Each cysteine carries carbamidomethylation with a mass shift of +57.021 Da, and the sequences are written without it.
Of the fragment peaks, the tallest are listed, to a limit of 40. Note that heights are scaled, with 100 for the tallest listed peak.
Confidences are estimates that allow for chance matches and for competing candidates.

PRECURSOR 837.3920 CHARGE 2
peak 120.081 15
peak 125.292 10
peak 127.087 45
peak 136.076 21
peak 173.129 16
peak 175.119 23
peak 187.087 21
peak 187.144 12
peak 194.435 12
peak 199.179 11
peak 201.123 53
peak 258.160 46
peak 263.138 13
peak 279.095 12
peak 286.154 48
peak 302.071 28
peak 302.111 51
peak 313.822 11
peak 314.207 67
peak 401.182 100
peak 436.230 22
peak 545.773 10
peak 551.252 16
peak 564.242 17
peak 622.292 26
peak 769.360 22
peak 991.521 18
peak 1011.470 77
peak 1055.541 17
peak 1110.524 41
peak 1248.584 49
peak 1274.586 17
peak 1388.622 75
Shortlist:
#1 VWDYVNQFADFNR, 0.99
PTMs: none | Formula: C78H104N20O22 | Calculated mass: 1672.7634 Da | Matched intensity: 61% | Bond coverage: 9 of 12 | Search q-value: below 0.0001 | Source protein: UDP-galactopyranose mutase (BSQ49_00365, A0A3Q8CJE6) | Protein positions: 65-77 | Organism: Liquorilactobacillus hordei | Measured neutral mass: 1672.769 Da
Peak labels:
* 120.081 = immonium F
* 136.076 = immonium Y
* 175.119 = y1
* 258.160 = a2
* 263.138 = internal YV
* 279.095 = internal DY
* 286.154 = b2
* 302.111 = internal WD
* 401.182 = b3
* 436.230 = y3
* 551.252 = y4
* 564.242 = b4
* 622.292 = y5
* 769.360 = y6
* 1011.470 = y8
* 1110.524 = y9
* 1388.622 = y11

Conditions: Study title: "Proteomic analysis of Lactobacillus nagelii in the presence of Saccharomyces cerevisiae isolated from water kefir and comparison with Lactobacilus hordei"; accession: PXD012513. Sample details: organism: Liquorilactobacillus hordei; strain: TMW 1.1822; material: whole culture cells; treatment: none (single culture); time: 10 hour; medium: water kefir medium. Proteins were cut into peptides with trypsin. Spectra were recorded on Q Exactive HF using HCD fragmentation.